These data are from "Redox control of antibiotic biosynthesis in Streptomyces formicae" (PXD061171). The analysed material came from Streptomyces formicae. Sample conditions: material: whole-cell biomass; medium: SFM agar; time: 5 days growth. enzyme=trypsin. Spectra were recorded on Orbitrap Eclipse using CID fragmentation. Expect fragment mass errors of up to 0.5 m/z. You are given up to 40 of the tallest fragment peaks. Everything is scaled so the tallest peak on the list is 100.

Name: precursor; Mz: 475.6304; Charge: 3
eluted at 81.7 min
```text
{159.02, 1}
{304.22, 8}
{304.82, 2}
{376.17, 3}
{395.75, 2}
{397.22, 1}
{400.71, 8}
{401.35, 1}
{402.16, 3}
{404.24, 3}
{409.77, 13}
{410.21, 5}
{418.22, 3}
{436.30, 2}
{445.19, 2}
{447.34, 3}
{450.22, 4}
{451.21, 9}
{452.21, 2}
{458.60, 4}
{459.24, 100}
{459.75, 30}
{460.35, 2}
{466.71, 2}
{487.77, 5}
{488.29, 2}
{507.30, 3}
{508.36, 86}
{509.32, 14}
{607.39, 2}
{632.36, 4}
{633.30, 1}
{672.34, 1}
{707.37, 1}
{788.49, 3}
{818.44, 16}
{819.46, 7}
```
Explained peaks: Imm-W = 159.02; y3++ = 304.22; a1+ = 376.17; b4-H2O++ = 400.71; b1+ = 404.24; b4++ = 409.77; b5-H2O++ = 450.22; y1+ = 451.21; y1+ 13C = 452.21; b5++ = 459.24; b6++ = 487.77; y2+ = 508.36; y2+ 13C = 509.32; y3+ = 607.39; b3+ = 632.36; b3+ 13C = 633.30; b4+ = 818.44; b4+ 13C = 819.46
What it could be:
* (+304.21)-VIDWVGK(+304.21) - confident, 99%
Modifications: a TMTpro tag on the N-terminus and a TMTpro tag on K7 | Formula: C55[13C]14H111N11[15N]4O16 | Monoisotopic mass: 1423.8684 Da | Share of listed intensity explained: 80% | Bond coverage: 5 of 6 | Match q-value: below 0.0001